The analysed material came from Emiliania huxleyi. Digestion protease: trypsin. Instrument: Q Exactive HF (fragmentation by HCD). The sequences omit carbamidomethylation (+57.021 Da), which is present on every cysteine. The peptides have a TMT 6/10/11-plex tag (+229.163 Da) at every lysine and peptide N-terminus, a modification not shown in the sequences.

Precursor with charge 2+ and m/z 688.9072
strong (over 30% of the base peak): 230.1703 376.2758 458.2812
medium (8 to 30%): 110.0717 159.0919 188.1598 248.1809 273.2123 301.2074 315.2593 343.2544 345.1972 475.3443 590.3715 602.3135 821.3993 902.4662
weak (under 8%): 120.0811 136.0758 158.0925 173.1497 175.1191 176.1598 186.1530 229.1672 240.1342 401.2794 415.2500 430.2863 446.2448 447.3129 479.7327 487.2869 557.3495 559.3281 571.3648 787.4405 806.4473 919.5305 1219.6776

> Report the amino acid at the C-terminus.
Lysine, symbol K.

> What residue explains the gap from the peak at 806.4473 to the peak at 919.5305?
For a gap of 113.0832, the match is leucine or isoleucine (L/I), with residue mass 113.0841.

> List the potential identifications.
1. LDITDDVK | very strong

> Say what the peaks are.
230.1703 -> intact tag; 315.2593 -> a1; 343.2544 -> b1; 376.2758 -> y1; 430.2863 -> a2; 458.2812 -> b2; 475.3443 -> y2; 571.3648 -> b3; 590.3715 -> y3; 787.4405 -> b5; 806.4473 -> y5; 902.4662 -> b6; 919.5305 -> y6